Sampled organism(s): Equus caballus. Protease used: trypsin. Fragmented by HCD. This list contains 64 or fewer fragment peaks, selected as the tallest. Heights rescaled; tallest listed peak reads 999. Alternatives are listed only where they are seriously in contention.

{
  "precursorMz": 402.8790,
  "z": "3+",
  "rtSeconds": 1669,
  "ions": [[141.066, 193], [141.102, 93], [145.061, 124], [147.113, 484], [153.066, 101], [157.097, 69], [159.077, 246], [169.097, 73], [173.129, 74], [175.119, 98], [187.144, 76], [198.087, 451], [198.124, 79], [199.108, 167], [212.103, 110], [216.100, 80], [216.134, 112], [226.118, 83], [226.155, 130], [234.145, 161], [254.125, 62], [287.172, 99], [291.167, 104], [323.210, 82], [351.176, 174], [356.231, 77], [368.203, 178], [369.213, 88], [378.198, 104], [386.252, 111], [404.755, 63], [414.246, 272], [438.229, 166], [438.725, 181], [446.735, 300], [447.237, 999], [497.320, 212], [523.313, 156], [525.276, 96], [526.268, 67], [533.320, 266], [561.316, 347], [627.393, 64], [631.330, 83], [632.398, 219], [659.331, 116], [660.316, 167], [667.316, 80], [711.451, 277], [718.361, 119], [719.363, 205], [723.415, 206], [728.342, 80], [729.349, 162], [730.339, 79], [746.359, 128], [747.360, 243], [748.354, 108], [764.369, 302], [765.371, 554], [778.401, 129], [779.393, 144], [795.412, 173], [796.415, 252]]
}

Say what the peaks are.
| m/z | ion |
|---|---|
| 141.066 | b2-H2O |
| 147.113 | y1 |
| 159.077 | b2 |
| 198.087 | b3-H2O |
| 216.100 | b3 |
| 216.134 | y2-H2O |
| 234.145 | y2 |
| 291.167 | y3 |
| 368.203 | int PNR |
| 378.198 | y4 |
| 446.735 | y8^2+ |
| 526.268 | b6 |
| 659.331 | int PNRFSG |
| 795.412 | y7 |

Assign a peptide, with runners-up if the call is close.
ASGVPNRFSGSK
Confidence: firm

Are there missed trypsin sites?
The enzyme failed to cut after R7, giving a count of 1.

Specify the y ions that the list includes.
y1, y2, y3, y4, y7 and y8.

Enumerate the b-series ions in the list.
b2, b3 and b6.